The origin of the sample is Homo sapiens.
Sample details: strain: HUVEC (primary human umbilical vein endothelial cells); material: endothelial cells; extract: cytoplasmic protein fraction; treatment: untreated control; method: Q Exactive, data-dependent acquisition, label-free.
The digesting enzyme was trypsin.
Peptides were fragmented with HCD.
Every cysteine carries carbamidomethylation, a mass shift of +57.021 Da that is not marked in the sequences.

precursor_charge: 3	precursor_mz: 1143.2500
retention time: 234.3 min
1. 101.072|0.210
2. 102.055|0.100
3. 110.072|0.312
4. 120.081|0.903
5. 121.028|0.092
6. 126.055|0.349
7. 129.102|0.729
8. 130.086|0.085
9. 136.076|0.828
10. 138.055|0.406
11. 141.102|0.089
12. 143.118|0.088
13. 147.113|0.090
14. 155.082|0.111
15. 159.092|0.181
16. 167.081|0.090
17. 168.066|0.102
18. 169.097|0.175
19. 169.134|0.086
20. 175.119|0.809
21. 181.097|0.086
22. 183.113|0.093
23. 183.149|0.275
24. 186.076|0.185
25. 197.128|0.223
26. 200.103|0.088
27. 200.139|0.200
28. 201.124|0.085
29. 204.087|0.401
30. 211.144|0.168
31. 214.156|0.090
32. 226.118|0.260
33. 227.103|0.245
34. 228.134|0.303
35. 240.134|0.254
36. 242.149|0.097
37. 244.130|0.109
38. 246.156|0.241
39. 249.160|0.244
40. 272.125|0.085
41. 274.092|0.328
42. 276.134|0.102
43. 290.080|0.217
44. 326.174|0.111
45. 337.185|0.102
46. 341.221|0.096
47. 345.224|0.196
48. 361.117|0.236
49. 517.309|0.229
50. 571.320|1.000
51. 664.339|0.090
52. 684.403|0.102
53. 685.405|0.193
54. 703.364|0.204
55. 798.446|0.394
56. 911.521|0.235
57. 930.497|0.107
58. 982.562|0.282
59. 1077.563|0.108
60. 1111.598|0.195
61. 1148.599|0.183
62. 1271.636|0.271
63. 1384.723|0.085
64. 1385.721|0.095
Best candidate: ASVGFGGSCFQKDVLNLVYLCEALNLPEVAR with an M+1 precursor (confidence 0.85); alternatively anything else (confidence 0.15)
Mods: only the fixed ones
Cleavages seen: 11 of 30
Protein: UDP-glucose 6-dehydrogenase (UGDH, O60701)
Protein's organism: Homo sapiens
Fragment annotation: 101.072 = imm. Q | 102.055 = imm. E | 120.081 = imm. F | 136.076 = imm. Y | 175.119 = y1 | 226.118 = internal SVG-H2O | 240.134 = b3-H2O | 244.130 = internal SVG | 246.156 = y2 | 341.221 = internal LNL | 345.224 = y3 | 361.117 = internal CEA | 571.320 = y5 | 684.403 = y6 | 685.405 = y6 isotope | 798.446 = y7 | 911.521 = y8 | 982.562 = y9 | 1111.598 = y10 | 1271.636 = y11 | 1384.723 = y12 | 1385.721 = y12 isotope